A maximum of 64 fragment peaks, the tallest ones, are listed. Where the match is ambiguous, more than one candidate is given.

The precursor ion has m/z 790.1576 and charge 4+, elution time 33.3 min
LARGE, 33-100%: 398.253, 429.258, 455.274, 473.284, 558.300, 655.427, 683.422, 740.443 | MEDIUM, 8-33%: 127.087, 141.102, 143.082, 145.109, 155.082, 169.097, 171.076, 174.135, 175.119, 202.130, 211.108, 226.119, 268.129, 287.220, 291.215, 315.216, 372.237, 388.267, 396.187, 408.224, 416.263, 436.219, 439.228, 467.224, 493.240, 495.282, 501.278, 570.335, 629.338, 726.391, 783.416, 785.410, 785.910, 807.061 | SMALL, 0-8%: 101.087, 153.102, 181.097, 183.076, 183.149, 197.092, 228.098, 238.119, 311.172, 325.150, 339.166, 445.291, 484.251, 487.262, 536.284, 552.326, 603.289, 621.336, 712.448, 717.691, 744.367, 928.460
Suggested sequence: (itraq4)-GLTGPIGPP(ox)GPAGAP(ox)GDK(itraq4)GESGPSGPAGPTGAR
Probability: 60%
Other candidates: -
Fragment matches:
m/z 127.087: internal-GP-CO
m/z 141.102: internal-PA-CO
m/z 143.082: internal-P(ox)G-CO
m/z 145.109: whole tag
m/z 155.082: internal-GP
m/z 169.097: internal-PA
m/z 171.076: internal-P(ox)G
m/z 174.135: a1
m/z 175.119: y1
m/z 202.130: b1
m/z 211.108: internal-PP(ox)
m/z 226.119: internal-GPA
m/z 268.129: internal-GPP(ox)
m/z 287.220: a2
m/z 315.216: b2
m/z 325.150: internal-GPP(ox)G
m/z 339.166: internal-P(ox)GPA
m/z 388.267: a3
m/z 396.187: internal-P(ox)GPAG
m/z 398.253: b3-H2O
m/z 416.263: b3
m/z 436.219: internal-PP(ox)GPA
m/z 445.291: a4
m/z 455.274: b4-H2O
m/z 467.224: internal-P(ox)GPAGA
m/z 473.284: b4
m/z 484.251: y11(2+)
m/z 493.240: internal-PP(ox)GPAG
m/z 501.278: y5
m/z 552.326: b5-H2O
m/z 558.300: y6
m/z 570.335: b5
m/z 629.338: y7
m/z 655.427: a6
m/z 683.422: b6
m/z 712.448: a7
m/z 717.691: y23(3+)
m/z 726.391: y8
m/z 740.443: b7
m/z 744.367: internal-P(ox)GDK(itraq4)GE
m/z 783.416: y9
m/z 785.410: y16(2+)
m/z 785.910: precursor-NH3(4+)

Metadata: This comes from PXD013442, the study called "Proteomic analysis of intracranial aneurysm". Organism of origin: Homo sapiens. Sample details: material: brain vessel tissue; groups in itraq mix: control and three intracranial aneurysm subgroups (pooled). Proteolysis: trypsin. Data were collected with HCD fragmentation on LTQ Orbitrap.